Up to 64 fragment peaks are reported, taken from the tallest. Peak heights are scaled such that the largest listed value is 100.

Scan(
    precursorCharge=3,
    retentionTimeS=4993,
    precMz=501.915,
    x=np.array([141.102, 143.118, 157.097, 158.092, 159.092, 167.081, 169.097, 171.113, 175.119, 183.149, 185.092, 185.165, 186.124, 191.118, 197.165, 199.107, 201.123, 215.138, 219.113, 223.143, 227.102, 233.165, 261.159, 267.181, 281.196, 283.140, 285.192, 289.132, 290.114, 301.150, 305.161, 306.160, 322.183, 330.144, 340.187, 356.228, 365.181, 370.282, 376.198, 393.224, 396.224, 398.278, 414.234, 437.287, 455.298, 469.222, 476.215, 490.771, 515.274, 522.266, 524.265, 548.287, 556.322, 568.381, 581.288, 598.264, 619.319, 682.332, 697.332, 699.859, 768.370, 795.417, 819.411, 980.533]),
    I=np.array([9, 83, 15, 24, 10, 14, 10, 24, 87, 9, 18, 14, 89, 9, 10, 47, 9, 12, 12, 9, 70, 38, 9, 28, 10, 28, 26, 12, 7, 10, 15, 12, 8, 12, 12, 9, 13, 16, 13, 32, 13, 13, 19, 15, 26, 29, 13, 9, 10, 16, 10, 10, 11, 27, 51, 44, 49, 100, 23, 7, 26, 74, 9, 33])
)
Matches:
* FLPSYQAVEYMR (confident, 99%)
Explained intensity: 20%
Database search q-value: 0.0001
Protein: N(4)-(Beta-N-acetylglucosaminyl)-L-asparaginase (AGA, A0A5F5PLI4)
Location: 266-277
Labelled peaks: 158.092 -> y1-NH3, 175.119 -> y1, 233.165 -> a2, 261.159 -> b2, 289.132 -> y2-NH3, 306.160 -> y2, 469.222 -> y3, 598.264 -> y4, 697.332 -> y5, 768.370 -> y6

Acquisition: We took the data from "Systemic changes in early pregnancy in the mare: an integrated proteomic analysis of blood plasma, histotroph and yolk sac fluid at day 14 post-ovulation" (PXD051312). The sample was taken from Equus caballus. The sample was digested using trypsin. Fragmentation was carried out by HCD.